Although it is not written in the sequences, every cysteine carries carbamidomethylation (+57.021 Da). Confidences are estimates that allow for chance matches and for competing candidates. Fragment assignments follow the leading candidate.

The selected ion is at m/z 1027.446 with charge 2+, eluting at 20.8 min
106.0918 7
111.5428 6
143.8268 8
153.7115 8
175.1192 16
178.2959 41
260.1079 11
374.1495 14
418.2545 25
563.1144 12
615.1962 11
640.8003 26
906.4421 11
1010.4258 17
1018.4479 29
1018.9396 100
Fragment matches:
mz,ion
175.1192,y1
260.1079,b2
374.1495,b3
418.2545,y3
640.8003,y10(2+)
1018.4479,prec-H2O(2+)
1018.9396,prec-NH3(2+)
Possible sequences:
1. QMNVGEDLENEDFDSRR 90%
Modified residues: none | Monoisotopic mass: 2052.8807 Da | Explained intensity: 65% | Bond coverage: 5 of 16 | Protein match: TATA box-binding protein-associated factor RNA polymerase I subunit D (TAF1D, Q9H5J8) | Organism: Homo sapiens | Residues whose order the peaks leave open: Q1-M2, V4-D7, L8-D14, S15-R16

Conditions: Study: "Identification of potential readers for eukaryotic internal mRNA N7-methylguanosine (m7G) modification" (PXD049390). The sample was sourced from Homo sapiens. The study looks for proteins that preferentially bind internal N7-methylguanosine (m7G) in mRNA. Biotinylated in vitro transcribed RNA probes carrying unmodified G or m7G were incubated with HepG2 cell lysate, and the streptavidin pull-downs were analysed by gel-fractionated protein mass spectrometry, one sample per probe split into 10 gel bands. Sample details: strain: HepG2; material: cell lysate; extract: biotinylated RNA probe streptavidin pull-down; fraction: gel band 06. Cleaved with trypsin. Instrument used: Orbitrap Fusion Lumos.